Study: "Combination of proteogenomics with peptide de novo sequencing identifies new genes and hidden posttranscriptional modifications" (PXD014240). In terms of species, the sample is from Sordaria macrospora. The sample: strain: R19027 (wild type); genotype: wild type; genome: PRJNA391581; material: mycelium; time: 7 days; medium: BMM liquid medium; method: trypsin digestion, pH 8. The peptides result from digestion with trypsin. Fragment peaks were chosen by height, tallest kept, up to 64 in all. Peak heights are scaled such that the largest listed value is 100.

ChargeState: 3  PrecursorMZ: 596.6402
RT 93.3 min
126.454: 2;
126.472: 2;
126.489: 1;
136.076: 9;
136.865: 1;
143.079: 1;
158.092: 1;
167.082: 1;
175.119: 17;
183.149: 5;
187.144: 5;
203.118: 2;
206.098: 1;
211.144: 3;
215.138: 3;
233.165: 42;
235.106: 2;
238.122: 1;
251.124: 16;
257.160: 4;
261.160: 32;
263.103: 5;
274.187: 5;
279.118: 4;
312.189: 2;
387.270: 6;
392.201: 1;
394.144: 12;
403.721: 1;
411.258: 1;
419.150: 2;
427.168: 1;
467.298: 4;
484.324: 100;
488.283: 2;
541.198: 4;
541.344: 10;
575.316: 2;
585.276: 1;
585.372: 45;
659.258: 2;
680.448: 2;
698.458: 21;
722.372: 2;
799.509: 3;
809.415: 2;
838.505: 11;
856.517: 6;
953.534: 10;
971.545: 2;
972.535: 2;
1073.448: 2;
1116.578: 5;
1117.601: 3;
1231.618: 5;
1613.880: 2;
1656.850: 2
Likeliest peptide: LFMFDYDGTLTPIVR
ID confidence: 99%
Theoretical neutral mass: 1786.8964 Da | Precursor mass error: +1.3 ppm | Share of listed intensity explained: 84% | Measured neutral mass: 1786.899 Da | Order not shown by the fragments: L1-F2, F4-Y6
Fragment matches: immonium Y (136.076) | y1-NH3 (158.092) | y1 (175.119) | internal PI-CO (183.149) | internal TL-CO (187.144) | internal PI (211.144) | internal TL (215.138) | a2 (233.165) | internal FD-CO (235.106) | y2-NH3 (257.160) | b2 (261.160) | internal FD (263.103) | y2 (274.187) | internal FM (279.118) | y3 (387.270) | b3 (392.201) | internal MFD (394.144) | internal TPIV (411.258) | y4-NH3 (467.298) | y4 (484.324) | y5 (585.372) | y6-H2O (680.448) | y6 (698.458) | y7 (799.509) | y8-H2O (838.505) | y8 (856.517) | y9-H2O (953.534) | y9 (971.545) | y10-NH3 (1117.601) | y11-H2O (1231.618)